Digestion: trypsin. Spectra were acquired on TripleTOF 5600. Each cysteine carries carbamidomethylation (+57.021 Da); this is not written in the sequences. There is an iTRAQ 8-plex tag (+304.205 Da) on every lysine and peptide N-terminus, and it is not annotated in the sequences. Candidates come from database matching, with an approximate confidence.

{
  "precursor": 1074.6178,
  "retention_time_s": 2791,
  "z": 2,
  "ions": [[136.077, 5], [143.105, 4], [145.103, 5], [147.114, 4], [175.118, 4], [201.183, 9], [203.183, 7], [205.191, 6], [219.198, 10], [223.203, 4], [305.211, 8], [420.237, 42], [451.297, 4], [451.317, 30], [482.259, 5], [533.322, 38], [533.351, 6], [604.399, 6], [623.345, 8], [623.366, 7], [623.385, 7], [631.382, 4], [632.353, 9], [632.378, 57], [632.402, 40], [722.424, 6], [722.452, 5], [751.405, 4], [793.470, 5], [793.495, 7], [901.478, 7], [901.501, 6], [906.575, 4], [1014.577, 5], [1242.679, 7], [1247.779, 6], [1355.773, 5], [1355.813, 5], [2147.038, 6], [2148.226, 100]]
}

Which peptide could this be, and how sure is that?
DIVPGDIVEIAVGDK
Confidence in the match: secure, 99%
Close rivals: none close

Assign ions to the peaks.
intact tag = 305.211, b1 = 420.237, y1 = 451.317, internal-PGDIV = 482.259, b2 = 533.322, a3 = 604.399, y3 = 623.366, y4 = 722.424, y5 = 793.470, b6 = 901.501, b7 = 1014.577, b9 = 1242.679, b10 = 1355.773, p = 2148.226

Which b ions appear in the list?
b1, b2, b6, b7, b9 and b10.

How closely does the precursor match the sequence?
The mass error is -4.1 ppm, as the calculated m/z is 1074.6222.

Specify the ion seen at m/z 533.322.
The signal at m/z 533.322 is annotated b2: the first 2 residues (DI), charge 1+.

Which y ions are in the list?
y1, y3, y4 and y5.